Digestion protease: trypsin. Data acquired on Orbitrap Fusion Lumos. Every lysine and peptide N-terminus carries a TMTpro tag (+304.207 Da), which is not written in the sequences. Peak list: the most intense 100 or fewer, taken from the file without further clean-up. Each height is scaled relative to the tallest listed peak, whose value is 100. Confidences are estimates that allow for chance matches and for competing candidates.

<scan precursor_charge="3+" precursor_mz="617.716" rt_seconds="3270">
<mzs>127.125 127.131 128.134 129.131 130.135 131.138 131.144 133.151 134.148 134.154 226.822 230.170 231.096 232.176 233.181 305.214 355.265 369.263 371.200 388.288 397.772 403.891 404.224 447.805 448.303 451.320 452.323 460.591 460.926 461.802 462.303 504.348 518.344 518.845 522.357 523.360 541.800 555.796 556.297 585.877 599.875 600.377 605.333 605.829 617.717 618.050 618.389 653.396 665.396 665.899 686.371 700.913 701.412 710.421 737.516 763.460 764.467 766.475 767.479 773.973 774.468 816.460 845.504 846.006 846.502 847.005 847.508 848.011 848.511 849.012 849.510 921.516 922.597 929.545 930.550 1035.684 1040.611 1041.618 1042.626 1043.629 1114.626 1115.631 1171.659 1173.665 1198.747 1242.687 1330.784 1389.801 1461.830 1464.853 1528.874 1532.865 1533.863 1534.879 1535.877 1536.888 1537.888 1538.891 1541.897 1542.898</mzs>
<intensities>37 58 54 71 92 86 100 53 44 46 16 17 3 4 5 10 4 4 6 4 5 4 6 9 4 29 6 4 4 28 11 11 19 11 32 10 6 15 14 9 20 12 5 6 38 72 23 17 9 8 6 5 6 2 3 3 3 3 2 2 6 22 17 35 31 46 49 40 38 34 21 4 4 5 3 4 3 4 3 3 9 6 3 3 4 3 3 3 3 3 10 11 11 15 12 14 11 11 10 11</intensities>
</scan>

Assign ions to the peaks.
reporter at 127.125; reporter at 127.131; reporter at 128.134; reporter at 129.131; reporter at 130.135; reporter at 131.138; reporter at 131.144; reporter at 133.151; reporter at 134.148; reporter at 134.154; intact tag at 305.214; b(1)^2 at 369.263; b(2)^2 at 397.772; y(1) at 451.320; y(1) M+1 at 452.323; b(3)^2 at 461.802; b(3)^2 M+1 at 462.303; y(2)-18 at 504.348; b(4)^2 at 518.344; b(4)^2 M+1 at 518.845; y(2) at 522.357; y(2) M+1 at 523.360; b(5)^2 at 599.875; b(5)^2 M+1 at 600.377; p^3 at 617.717; p^3 M+1 at 618.050; p^3 M+2 at 618.389; y(3) at 653.396; b(6)^2 at 665.396; b(6)^2 M+1 at 665.899; b(7)^2 at 700.913; b(7)^2 M+1 at 701.412; b(1) at 737.516; y(4) at 816.460; b(3) at 922.597; y(5) at 929.545; y(5) M+1 at 930.550; b(4) at 1035.684; y(7) at 1114.626; y(7) M+1 at 1115.631; b(5) at 1198.747

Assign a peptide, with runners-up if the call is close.
1. KGQIYMAK (confident, 99%)

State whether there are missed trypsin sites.
After K1; 1 in total.

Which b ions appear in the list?
b1, b2, b3, b4, b5, b6 and b7.